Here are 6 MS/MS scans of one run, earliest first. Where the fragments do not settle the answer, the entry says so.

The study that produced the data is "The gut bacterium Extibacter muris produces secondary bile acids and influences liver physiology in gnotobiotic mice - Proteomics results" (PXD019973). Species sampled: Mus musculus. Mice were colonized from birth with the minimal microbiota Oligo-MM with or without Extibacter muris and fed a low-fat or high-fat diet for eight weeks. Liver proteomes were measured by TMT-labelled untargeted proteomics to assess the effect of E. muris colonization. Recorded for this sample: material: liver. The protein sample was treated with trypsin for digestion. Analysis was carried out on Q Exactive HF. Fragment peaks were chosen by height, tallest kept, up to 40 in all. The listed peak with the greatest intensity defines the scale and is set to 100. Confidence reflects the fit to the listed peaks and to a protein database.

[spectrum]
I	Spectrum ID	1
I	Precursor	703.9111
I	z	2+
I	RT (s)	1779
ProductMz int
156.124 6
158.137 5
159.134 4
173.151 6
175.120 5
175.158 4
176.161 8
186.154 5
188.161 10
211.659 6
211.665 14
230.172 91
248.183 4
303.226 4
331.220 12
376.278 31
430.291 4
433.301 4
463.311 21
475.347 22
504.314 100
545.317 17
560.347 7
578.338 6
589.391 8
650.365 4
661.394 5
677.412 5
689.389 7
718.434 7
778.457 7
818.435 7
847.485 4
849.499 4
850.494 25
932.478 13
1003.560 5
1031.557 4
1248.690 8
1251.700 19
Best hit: AMK[TMT6plex]EENVK[TMT6plex]
Match probability: 0.99
Alternatives: nothing close
Calculated mass: 1405.8005 Da; Precursor mass error: +5.1 ppm; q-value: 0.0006
Matched peaks:
230.172 tag ion
376.278 y1
475.347 y2
560.347 b3
589.391 y3
661.394 a4
689.389 b4
718.434 y4
818.435 b5
847.485 y5
932.478 b6

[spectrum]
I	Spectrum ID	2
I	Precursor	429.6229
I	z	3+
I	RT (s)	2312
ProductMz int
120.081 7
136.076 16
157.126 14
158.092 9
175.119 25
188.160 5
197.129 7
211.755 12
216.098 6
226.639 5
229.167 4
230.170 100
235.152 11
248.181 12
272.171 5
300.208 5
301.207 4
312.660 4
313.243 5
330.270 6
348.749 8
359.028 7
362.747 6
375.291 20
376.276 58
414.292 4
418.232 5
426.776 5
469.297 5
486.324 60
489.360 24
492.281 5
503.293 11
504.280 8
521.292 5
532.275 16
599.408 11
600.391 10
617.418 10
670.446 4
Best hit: K[TMT6plex]QLAQIK[TMT6plex]
Match probability: 0.80
Alternatives: other (confidence 0.20)
Matched peaks:
230.170 tag ion
235.152 b2-NH3²⁺
300.208 b3²⁺
330.270 a1
376.276 y1
469.297 b2-NH3
486.324 b2
489.360 y2
599.408 b3
600.391 y3-NH3
617.418 y3
670.446 b4

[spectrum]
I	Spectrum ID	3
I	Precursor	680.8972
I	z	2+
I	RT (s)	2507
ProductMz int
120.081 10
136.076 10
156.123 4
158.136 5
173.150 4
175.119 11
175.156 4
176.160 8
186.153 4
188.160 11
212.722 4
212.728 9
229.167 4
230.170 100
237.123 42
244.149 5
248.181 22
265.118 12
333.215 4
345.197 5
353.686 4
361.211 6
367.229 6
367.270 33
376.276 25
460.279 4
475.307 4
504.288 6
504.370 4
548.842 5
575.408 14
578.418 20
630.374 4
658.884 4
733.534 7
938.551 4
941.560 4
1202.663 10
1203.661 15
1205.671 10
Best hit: TYFTDK[TMT6plex]K[TMT6plex]
Match probability: 0.98
Alternatives: nothing close
Calculated mass: 1359.7804 Da; Precursor mass error: -0.4 ppm; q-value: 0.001
Matched peaks:
120.081 F immonium
136.076 Y immonium
230.170 tag ion
237.123 a2
265.118 b2
376.276 y1
475.307 y4²⁺
548.842 y5²⁺
630.374 y6²⁺
733.534 y2

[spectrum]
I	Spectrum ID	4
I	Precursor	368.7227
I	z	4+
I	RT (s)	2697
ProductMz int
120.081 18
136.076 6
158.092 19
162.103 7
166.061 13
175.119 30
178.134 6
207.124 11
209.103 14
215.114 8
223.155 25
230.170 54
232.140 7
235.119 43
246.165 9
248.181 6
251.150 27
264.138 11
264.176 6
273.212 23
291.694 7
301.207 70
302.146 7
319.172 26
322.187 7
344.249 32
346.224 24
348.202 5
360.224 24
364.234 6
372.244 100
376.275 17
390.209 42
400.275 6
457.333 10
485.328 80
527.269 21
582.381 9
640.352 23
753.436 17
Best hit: [TMT6plex]-AALPHLLHASGR
Match probability: 0.99
Alternatives: nothing close
Calculated mass: 1470.8622 Da; Precursor mass error: -0.4 ppm; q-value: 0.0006
Matched peaks:
158.092 y1-NH3
175.119 y1
207.124 int. PH-CO
209.103 int. HA
215.114 y2-NH3
223.155 int. HL-CO
230.170 tag ion
232.140 y2
235.119 int. PH
251.150 int. HL
264.138 y5²⁺
273.212 a1
301.207 b1
302.146 y3-NH3
319.172 y3
322.187 int. LHA
344.249 a2
348.202 int. LPH
360.224 b5²⁺
364.234 int. HLL
372.244 b2
390.209 y4
457.333 a3
485.328 b3
527.269 y5
582.381 b4
640.352 y6
753.436 y7

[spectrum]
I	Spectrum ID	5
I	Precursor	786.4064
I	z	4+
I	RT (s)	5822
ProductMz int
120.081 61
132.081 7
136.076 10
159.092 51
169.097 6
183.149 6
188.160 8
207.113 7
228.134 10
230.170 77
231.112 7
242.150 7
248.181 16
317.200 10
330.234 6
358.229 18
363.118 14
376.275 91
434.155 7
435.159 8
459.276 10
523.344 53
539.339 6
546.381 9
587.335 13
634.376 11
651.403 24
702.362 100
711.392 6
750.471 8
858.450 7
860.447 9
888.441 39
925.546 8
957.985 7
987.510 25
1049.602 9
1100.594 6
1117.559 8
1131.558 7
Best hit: [TMT6plex]-QTQDWVLQSFEETRDPAMVQFK[TMT6plex] selected as M+1
Match probability: 0.90
Alternatives: [TMT6plex]-QTQDWVLQ[Deamidated]SFEETRDPAMVQFK[TMT6plex] (confidence 0.05)
Deamidation and a 13C precursor both add about 1 Da.
Calculated mass: 3140.6007 Da; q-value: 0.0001
Matched peaks (best match):
120.081 F immonium
159.092 W immonium
169.097 int. PA
228.134 int. VQ
230.170 tag ion
242.150 int. LQ
330.234 a1
358.229 b1
376.275 y1
459.276 b2
523.344 y2
587.335 b3
634.376 y3-NH3
651.403 y3
702.362 b4
711.392 y10²⁺
750.471 y4
860.447 a5
888.441 b5
987.510 b6
1049.602 y7
1100.594 b7

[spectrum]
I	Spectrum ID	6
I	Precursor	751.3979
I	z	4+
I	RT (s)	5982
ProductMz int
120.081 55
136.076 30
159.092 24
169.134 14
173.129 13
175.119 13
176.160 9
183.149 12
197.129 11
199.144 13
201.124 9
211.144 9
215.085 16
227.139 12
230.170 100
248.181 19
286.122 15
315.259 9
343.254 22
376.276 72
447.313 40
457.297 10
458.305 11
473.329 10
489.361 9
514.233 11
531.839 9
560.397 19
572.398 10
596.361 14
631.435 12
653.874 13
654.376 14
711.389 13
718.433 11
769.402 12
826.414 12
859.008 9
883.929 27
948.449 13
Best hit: [TMT6plex]-K[TMT6plex]TNLFEDDDDDEVDLFAIAK[TMT6plex] selected as M+2
Match probability: 0.99
Alternatives: nothing close
Calculated mass: 2999.5584 Da; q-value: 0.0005
Matched peaks:
120.081 F immonium
230.170 tag ion
376.276 y1
447.313 y2
458.305 b4²⁺
531.839 b5²⁺
560.397 y3
596.361 b6²⁺
631.435 y4
653.874 b7²⁺
654.376 b7²⁺ isotope
711.389 b8²⁺
826.414 b10²⁺
883.929 b11²⁺
948.449 b12²⁺